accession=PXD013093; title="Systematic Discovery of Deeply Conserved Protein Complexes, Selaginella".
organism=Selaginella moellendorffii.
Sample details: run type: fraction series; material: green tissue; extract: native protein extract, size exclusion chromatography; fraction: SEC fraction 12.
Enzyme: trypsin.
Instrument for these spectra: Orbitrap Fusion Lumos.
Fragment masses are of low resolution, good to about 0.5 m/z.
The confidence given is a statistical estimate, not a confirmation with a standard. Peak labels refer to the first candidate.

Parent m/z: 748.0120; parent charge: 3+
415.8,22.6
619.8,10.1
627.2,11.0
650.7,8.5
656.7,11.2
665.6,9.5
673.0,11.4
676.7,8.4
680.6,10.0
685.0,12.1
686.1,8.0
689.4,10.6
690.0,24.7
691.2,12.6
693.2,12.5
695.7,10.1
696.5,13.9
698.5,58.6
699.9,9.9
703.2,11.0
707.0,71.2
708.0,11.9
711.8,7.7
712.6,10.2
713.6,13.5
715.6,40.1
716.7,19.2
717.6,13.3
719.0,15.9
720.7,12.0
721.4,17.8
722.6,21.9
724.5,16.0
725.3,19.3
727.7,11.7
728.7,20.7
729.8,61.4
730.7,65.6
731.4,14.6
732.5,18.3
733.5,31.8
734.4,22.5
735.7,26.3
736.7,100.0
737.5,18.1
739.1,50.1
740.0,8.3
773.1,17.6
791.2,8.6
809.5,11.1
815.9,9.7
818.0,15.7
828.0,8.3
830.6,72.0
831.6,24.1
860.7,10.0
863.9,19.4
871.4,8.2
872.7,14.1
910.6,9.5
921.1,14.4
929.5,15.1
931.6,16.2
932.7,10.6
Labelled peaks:
y7 733.5
y8 830.6
y9 931.6
y15++ 773.1
y18++ 872.7
b8 698.5
b14++ 656.7
b15++ 707.0
b17++ 791.2
y8 iso1 831.6
y9 iso1 932.7
Possible sequences:
* GQQANGAANGNAEQTPAAEAM[+15.9949]PK - fairly high, 90%
Molecular formula: C89H144N30O36S; Monoisotopic mass: 2241.0080 Da; Error: +2.7 ppm; Explained intensity: 26%; Bond coverage: 6 of 22; Protein match: TF-B3 domain-containing protein (SELMODRAFT_445871, D8SLZ0); Protein positions: 29-51; Taxon: Selaginella moellendorffii; Observed mass: 2241.014 Da